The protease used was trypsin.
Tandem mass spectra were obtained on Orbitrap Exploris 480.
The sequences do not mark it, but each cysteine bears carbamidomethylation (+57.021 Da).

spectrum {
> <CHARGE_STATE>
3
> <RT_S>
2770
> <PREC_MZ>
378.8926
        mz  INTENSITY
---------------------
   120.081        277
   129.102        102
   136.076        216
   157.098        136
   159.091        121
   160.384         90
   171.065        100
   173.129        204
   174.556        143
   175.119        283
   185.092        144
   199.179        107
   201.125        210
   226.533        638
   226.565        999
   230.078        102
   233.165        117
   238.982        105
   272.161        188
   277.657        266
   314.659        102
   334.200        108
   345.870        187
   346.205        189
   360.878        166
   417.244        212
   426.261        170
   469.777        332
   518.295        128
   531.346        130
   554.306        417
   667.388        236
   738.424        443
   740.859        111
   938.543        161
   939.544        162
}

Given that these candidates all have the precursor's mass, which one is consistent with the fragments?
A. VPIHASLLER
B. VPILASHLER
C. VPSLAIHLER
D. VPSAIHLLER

C, i.e. VPSLAIHLER. Matched b and y ions stand at 5 for A, 7 for B, 11 for C and 8 for D.

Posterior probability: 0.99
Labelled peaks:
mz,ion
175.119,y1
272.161,int. SLA
277.657,y4 2+
334.200,y5 2+
345.870,y9 3+
346.205,y9 3+ isotope
417.244,y3
426.261,y7 2+
469.777,y8 2+
518.295,y9 2+
554.306,y4
667.388,y5
738.424,y6
938.543,y8
939.544,y8 isotope